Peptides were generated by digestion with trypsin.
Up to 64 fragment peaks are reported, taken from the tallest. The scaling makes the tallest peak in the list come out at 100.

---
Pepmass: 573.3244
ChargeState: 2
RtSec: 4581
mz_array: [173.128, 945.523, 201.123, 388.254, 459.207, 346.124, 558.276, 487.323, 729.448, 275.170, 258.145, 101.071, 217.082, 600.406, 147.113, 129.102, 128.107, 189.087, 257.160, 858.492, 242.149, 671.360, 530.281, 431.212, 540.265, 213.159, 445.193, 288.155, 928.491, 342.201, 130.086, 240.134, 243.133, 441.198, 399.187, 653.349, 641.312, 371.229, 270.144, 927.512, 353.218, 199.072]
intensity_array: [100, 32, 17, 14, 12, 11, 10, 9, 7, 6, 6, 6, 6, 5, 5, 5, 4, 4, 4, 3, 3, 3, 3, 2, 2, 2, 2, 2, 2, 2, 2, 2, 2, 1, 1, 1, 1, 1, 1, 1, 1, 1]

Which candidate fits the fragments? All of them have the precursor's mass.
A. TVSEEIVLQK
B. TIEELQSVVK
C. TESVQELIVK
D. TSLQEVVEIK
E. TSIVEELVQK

A. In terms of matched b and y ions, the counts are 10 for A, 1 for B, 2 for C, 2 for D and 5 for E.

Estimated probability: 0.99
Interpreted peaks:
101.071  immonium Q
129.102  y_1-H2O
130.086  y_1-NH3
147.113  y_1
173.128  a_2
189.087  SE-CO internal
199.072  SE-H2O internal
201.123  b_2
213.159  IV internal
217.082  SE internal
242.149  LQ internal
243.133  EI internal
257.160  y_2-H2O
258.145  y_2-NH3
270.144  b_3-H2O
275.170  y_2
288.155  b_3
342.201  EIV internal
346.124  SEE internal
371.229  y_3-NH3
388.254  y_3
399.187  b_4-H2O
445.193  VSEE internal
459.207  SEEI internal
487.323  y_4
600.406  y_5
641.312  b_6-H2O
729.448  y_6
858.492  y_7
927.512  y_8-H2O
928.491  y_8-NH3
945.523  y_8